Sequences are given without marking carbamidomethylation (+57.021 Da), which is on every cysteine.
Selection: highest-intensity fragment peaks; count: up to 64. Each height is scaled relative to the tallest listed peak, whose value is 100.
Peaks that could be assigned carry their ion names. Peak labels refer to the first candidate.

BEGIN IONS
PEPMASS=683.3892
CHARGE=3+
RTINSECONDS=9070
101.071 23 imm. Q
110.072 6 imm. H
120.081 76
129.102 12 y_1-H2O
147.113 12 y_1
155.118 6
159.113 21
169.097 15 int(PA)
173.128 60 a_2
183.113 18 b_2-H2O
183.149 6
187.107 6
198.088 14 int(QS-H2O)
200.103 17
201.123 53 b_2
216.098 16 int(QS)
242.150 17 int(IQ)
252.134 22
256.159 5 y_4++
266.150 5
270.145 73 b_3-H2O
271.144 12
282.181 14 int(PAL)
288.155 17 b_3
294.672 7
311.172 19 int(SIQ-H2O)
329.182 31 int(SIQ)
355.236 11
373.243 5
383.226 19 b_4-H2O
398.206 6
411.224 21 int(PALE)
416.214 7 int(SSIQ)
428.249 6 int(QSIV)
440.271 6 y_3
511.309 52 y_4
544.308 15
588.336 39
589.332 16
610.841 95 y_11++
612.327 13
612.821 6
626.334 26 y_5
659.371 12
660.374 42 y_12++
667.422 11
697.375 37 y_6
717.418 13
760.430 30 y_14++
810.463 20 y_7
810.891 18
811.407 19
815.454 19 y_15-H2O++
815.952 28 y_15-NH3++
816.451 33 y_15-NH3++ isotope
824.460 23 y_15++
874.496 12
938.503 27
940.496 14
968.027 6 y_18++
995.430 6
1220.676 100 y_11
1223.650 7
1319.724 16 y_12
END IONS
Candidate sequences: {"ISSIQSIVPALEIAN[+0.9840]AHRK": "firm"}
Chemical formula: C90H154N26O28 | Monoisotopic mass: 2047.1426 Da | Intensity explained: 70% | Backbone bonds with an ion: 13 of 18 | Protein: 60 kDa heat shock protein, mitochondrial (HSPD1, P10809) | Position in protein: 251-269 | Taxon: Homo sapiens | Observed mass: 2047.146 Da | Residues whose order the peaks leave open: S6-I7, P9-E12, H17-R18

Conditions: In terms of species, the sample is from Homo sapiens. Protease used: trypsin. Fragmentation type: HCD.